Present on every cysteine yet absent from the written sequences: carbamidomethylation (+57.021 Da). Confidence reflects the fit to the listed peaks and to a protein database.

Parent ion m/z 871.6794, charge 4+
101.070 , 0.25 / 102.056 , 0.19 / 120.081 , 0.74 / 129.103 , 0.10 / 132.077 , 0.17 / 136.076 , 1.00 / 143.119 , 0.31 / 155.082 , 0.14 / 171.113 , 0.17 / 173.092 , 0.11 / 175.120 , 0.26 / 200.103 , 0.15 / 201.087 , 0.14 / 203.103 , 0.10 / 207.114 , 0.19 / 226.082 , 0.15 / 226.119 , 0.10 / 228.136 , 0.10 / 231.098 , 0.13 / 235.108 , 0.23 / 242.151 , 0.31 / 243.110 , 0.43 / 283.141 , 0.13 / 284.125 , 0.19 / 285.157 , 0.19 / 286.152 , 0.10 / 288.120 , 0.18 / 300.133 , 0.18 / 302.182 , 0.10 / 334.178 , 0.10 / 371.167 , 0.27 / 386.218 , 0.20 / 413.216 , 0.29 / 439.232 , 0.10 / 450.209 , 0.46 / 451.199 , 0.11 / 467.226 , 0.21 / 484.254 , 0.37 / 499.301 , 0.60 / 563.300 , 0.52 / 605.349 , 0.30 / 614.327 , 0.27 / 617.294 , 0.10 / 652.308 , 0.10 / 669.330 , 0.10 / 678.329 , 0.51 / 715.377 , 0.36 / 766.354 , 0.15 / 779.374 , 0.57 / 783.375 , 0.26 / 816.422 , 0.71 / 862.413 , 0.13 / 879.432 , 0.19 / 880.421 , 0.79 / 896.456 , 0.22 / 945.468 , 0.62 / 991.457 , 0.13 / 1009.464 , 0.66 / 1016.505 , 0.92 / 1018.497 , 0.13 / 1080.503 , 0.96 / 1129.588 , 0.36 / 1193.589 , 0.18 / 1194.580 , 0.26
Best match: GLNQAGQNIQNGVSFIQATEGYLAETTDIM[Oxidation]QR
Reliability: 99%
PTMs: oxidation on M30; Chemical formula: C147H235N43O53S; Calculated mass: 3482.6736 Da; Mass error: +4.3 ppm; Explained intensity: 90%; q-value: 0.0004; From protein: Flagellin (HMPREF9195_00385, A0AA87NND2); Residues: 58-89
Annotation:
136.08 immonium Y
1080.50 y9
1016.51 y9-CH4SO
880.42 y7
120.08 immonium F
816.42 y7-CH4SO
1009.46 y8
945.47 y8-CH4SO
499.30 y4-CH4SO
779.37 y6
563.30 y4
678.33 y5
450.21 y3
243.11 internal NQ
484.25 b5
715.38 y6-CH4SO
1129.59 y10-CH4SO
242.15 internal IQ
143.12 a2
413.22 b4
614.33 y5-CH4SO
371.17 internal NQAG
175.12 y1
783.38 b8
101.07 immonium Q
235.11 internal SF
896.46 b9
467.23 b5-NH3
386.22 y3-CH4SO
285.16 b3
207.11 internal SF-CO
879.43 b9-NH3
102.06 immonium E
288.12 internal TEG
300.13 internal GQN
1193.59 y10
171.11 b2
766.35 b8-NH3
200.10 internal QA
155.08 internal AT-H2O
201.09 internal AE
231.10 internal TE
862.41 y7-H2O
991.46 y8-H2O
173.09 internal AT
286.15 y2-NH3
334.18 internal VSF
669.33 b7
203.10 internal TT
652.31 b7-NH3
228.14 internal LN

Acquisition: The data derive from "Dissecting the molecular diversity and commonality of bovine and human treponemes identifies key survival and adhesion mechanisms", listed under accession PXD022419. Experimental condition: organism: Treponema sp. T19; material: cell pellet. Digested with trypsin. The experiment used Q Exactive as its mass spectrometer.